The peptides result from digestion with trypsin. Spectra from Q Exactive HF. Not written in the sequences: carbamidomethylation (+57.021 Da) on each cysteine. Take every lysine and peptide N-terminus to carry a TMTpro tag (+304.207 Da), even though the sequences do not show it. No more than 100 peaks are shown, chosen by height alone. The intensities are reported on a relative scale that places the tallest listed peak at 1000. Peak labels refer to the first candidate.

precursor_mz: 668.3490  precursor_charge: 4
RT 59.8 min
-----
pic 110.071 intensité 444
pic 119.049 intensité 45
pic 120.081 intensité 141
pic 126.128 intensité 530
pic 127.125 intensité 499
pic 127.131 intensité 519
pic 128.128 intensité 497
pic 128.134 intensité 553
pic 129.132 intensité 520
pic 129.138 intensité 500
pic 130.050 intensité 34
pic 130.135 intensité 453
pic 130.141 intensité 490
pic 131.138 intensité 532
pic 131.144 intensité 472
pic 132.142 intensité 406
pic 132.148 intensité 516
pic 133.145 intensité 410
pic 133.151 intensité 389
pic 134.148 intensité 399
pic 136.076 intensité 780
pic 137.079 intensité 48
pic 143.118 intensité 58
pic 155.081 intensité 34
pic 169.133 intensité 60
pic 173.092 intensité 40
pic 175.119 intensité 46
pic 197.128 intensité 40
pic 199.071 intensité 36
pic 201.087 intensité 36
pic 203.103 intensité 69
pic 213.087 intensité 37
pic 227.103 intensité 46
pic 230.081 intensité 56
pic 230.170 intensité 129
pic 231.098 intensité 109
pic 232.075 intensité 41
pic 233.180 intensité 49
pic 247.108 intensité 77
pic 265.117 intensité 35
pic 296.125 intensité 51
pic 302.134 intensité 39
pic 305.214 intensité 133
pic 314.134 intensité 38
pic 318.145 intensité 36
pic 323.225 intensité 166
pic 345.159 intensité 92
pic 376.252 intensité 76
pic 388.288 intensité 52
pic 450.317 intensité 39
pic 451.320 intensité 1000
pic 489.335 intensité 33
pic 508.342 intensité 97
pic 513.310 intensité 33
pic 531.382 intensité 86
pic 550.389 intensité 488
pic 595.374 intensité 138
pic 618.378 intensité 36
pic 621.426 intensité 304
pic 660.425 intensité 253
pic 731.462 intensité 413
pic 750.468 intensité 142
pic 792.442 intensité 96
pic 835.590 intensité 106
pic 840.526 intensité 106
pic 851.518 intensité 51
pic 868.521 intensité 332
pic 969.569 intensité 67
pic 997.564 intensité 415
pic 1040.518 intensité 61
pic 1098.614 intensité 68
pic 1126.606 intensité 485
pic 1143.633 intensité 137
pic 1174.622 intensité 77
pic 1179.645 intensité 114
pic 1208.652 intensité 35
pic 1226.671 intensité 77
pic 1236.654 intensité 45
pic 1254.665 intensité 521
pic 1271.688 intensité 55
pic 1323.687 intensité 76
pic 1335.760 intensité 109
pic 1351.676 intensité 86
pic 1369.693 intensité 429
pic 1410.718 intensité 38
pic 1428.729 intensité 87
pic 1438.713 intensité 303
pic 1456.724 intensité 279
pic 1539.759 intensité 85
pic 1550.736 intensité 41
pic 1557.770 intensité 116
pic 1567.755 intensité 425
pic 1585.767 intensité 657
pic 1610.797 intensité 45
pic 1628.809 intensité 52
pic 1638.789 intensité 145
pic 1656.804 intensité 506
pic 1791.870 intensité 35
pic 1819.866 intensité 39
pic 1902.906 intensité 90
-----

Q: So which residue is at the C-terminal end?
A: Lysine [K].

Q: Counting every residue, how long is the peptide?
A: 18 residues in total.

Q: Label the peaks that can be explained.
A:
y1	451.320
y2	550.389
y3	621.426
y4	750.468
y5	851.518
b2	531.382
b3	660.425
b4	731.462
b5	868.521
b6	997.564
b7	1126.606
b8	1254.665
b9	1369.693
b10	1456.724
b11	1585.767
b12	1656.804
b13	1819.866
b8-H2O	1236.654
b9-H2O	1351.676
b10-H2O	1438.713
b11-H2O	1567.755
b12-H2O	1638.789
b14-H2O	1902.906
a5	840.526
a6	969.569
a7	1098.614
a8	1226.671
a10	1428.729
a11	1557.770
a12	1628.809
a13	1791.870
internal EA-CO	173.092
internal EA	201.087
internal TE-CO	203.103
internal TE-H2O	213.087
internal TE	231.098
internal YT-H2O	247.108
internal YT	265.117
internal TEA	302.134
imm(H)	110.071
imm(Y)	136.076
intact tag	305.214
reporter ion	126.128
reporter ion	127.125
reporter ion	127.131
reporter ion	128.128
reporter ion	128.134
reporter ion	129.132
reporter ion	129.138
reporter ion	130.135
reporter ion	130.141
reporter ion	131.138
reporter ion	131.144
reporter ion	132.142
reporter ion	132.148
reporter ion	133.145
reporter ion	133.151
reporter ion	134.148
imm(Y) M+1	137.079

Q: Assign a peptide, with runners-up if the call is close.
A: LLEAHEEQN[+0.9840]SEAYTEAVK
Est. probability: 98%

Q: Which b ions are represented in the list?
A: b2, b3, b4, b5, b6, b7, b8, b9, b10, b11, b12 and b13.

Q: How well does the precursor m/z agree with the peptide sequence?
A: The computed m/z is 668.3493; the error is therefore -0.5 ppm.